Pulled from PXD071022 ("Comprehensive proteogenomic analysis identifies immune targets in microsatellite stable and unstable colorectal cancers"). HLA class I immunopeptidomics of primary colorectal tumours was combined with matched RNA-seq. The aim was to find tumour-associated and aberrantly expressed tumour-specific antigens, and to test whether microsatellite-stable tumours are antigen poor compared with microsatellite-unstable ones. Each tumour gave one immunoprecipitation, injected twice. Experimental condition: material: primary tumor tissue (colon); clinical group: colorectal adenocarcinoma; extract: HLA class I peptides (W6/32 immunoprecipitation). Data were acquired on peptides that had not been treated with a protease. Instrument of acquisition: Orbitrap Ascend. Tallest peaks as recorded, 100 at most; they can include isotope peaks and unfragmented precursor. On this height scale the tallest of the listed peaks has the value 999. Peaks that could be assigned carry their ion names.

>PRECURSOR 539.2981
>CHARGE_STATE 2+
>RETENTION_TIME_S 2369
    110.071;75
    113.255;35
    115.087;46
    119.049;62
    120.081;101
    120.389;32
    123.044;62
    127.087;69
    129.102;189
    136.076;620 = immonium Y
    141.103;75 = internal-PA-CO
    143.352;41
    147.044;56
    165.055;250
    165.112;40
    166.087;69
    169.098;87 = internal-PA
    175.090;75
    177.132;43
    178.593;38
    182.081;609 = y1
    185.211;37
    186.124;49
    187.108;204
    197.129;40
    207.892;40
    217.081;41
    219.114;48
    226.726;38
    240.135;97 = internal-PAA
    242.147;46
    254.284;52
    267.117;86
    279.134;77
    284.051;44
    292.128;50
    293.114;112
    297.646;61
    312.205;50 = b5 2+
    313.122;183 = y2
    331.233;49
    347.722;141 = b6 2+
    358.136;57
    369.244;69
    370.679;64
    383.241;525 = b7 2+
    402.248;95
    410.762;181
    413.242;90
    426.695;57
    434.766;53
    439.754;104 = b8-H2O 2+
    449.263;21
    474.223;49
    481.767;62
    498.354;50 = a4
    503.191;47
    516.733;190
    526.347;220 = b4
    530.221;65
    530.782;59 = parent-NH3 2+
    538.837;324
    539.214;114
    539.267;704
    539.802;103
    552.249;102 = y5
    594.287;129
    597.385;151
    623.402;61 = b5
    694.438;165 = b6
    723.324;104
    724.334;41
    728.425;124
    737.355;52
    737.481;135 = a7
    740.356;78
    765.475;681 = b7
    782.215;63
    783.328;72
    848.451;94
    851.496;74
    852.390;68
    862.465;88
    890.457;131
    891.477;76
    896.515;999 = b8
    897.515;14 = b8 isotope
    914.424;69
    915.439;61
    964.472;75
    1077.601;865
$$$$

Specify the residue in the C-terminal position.
Y, tyrosine.

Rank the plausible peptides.
RKLQPAAMY
How sure: secure, 99%